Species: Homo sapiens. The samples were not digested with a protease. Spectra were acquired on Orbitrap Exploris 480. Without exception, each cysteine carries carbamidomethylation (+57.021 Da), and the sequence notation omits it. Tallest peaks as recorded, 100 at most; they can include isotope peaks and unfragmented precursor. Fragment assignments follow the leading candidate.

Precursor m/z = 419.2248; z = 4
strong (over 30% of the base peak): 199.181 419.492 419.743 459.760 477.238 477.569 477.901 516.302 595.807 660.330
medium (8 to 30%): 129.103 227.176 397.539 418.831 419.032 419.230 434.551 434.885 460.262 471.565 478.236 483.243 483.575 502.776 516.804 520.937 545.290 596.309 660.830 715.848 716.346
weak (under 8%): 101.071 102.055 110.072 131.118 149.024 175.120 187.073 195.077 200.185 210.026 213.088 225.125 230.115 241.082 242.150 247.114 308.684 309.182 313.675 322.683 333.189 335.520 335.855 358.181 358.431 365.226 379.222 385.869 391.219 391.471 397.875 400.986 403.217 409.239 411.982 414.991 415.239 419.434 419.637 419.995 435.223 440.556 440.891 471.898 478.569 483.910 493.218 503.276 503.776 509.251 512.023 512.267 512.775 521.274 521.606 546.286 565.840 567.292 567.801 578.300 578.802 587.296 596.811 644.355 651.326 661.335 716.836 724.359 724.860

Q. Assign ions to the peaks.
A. 101.071 = immonium Q, 102.055 = immonium E, 175.120 = y1, 199.181 = a2, 200.185 = a2 isotope, 227.176 = b2, 247.114 = y4²⁺, 333.189 = y3, 335.520 = y9³⁺, 335.855 = y9³⁺ isotope, 397.539 = y11³⁺, 397.875 = y11³⁺ isotope, 440.556 = y12³⁺, 440.891 = y12³⁺ isotope, 483.243 = y13³⁺, 483.575 = y13³⁺ isotope, 483.910 = y13³⁺ 2nd isotope, 493.218 = y4, 502.776 = y9²⁺, 503.276 = y9²⁺ isotope, 503.776 = y9²⁺ 2nd isotope, 520.937 = y14³⁺, 521.274 = y14³⁺ isotope, 521.606 = y14³⁺ 2nd isotope, 567.292 = y10²⁺, 587.296 = y11-NH3²⁺, 595.807 = y11²⁺, 596.309 = y11²⁺ isotope, 596.811 = y11²⁺ 2nd isotope, 651.326 = y12-H2O²⁺, 660.330 = y12²⁺, 660.830 = y12²⁺ isotope, 661.335 = y12²⁺ 2nd isotope, 715.848 = y13-NH3²⁺, 716.346 = y13-NH3²⁺ isotope, 724.359 = y13²⁺, 724.860 = y13²⁺ isotope

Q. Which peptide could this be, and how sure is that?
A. LLQEGEGRLGKCSAR
Est. probability: 0.99

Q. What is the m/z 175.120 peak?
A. The m/z 175.120 peak is y1, meaning the last residue (R), charge 1+.

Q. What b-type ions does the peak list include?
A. b2.

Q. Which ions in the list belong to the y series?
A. y1, y3, y4, y9, y10, y11, y12, y13 and y14.